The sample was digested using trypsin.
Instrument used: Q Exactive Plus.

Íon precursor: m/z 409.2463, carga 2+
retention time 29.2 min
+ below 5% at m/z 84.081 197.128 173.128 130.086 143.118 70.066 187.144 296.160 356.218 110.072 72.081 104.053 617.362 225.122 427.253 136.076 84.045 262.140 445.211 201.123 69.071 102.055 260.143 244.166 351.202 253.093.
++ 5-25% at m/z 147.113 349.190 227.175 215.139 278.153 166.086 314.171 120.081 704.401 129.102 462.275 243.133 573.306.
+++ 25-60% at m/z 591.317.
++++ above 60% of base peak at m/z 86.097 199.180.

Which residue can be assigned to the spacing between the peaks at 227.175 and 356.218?
Observed 129.043, residue mass 129.043, matched to glutamate (E).

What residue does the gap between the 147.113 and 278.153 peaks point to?
The two peaks differ by 131.040; this matches methionine (M), residue mass 131.040.

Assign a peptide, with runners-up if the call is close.
LIEIAMK
ID confidence: firm

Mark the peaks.
147.113 = y(1), 278.153 = y(2), 349.190 = y(3), 462.275 = y(4), 591.317 = y(5), 296.160 = y(5) 2+, 704.401 = y(6), 227.175 = b(2), 356.218 = b(3), 129.102 = y(1)-H2O, 130.086 = y(1)-NH3, 260.143 = y(2)-H2O, 573.306 = y(5)-H2O, 199.180 = a(2), 215.139 = internal IE-CO, 225.122 = internal IE-H2O, 243.133 = internal IE, 314.171 = internal EIA, 427.253 = internal IEIA, 445.211 = internal EIAM, 84.045 = imm(E-H2O), 84.081 = imm(K-NH3), 86.097 = imm(L/I), 102.055 = imm(E), 104.053 = imm(M)

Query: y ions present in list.
y1, y2, y3, y4, y5 and y6.

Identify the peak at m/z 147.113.
You are looking at y(1) at m/z 147.113, which corresponds to the last residue (K), charge 1+.

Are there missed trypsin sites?
None present.